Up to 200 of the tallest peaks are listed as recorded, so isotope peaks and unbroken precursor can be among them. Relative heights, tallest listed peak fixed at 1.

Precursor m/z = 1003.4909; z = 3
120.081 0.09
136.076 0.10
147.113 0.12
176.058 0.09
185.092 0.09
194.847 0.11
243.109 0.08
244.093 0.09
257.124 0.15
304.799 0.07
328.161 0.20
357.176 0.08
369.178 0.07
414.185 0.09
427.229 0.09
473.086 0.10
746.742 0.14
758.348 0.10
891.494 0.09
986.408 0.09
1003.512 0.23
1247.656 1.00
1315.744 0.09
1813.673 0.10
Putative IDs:
- AGQAVSDDIEVGMM[Oxidation]VEIPSTAVIADQFAK (outside chance, 30%)
- AGQAVSDDIEVGM[Oxidation]MVEIPSTAVIADQFAK (outside chance, 30%)
Same sequence; the site is what is uncertain.
Observed mass: 3007.451 Da
Peak labels, taking the likeliest candidate: y1 147.11; y8 891.49; y12 1247.66; b3 257.12; b4 328.16; b5 427.23; int PS 185.09; int DQ 244.09; int PSTA 357.18; imm(F) 120.08

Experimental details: Sample source (organism): Bacillus subtilis subsp. subtilis str. 168. Conditions of this sample: strain: 168. Proteolysis: trypsin. MS/MS acquired on Q Exactive.